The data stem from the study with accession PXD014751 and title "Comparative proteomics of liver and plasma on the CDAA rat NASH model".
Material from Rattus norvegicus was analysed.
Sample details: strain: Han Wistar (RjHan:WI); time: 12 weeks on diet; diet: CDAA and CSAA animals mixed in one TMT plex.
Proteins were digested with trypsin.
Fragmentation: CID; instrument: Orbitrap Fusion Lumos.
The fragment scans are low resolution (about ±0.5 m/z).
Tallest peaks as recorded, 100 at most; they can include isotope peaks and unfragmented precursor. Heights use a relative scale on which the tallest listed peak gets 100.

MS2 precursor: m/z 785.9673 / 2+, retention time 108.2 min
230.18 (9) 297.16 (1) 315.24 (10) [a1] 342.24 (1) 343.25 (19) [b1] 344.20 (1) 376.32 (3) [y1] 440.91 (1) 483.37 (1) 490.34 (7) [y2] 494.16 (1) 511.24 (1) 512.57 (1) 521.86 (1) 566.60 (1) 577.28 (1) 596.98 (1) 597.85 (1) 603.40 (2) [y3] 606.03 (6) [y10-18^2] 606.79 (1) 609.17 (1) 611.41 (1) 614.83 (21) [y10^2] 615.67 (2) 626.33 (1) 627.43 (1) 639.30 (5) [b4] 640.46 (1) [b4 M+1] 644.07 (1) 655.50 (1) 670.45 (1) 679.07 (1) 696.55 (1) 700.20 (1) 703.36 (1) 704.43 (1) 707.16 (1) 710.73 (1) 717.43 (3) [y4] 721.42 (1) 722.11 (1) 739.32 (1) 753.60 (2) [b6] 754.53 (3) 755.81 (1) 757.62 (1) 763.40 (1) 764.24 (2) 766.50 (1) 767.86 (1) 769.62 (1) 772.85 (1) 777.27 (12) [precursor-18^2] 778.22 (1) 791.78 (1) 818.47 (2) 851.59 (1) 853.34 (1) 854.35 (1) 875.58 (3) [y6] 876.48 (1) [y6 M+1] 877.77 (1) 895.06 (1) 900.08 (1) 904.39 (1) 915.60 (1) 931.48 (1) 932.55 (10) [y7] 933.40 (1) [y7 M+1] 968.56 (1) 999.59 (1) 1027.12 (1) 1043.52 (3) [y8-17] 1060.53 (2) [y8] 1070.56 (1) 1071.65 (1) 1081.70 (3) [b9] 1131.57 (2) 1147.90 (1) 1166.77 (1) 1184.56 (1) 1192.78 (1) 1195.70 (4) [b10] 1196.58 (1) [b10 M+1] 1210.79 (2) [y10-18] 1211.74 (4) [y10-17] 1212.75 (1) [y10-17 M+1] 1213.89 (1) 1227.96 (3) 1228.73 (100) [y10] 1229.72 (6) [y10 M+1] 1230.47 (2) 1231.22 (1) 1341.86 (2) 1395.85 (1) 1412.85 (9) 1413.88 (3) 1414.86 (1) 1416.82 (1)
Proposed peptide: [+229.1629]-IPAQGGTNINK[+229.1629]
How sure: 99%
Formula: C63[13C]8H121N17[15N]2O20
Calculated mass: 1569.9244 Da
Mass error: -2.8 ppm
Matched intensity: 73%
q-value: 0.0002
Measured neutral mass: 1569.920 Da
Order taken from the database: P2-A3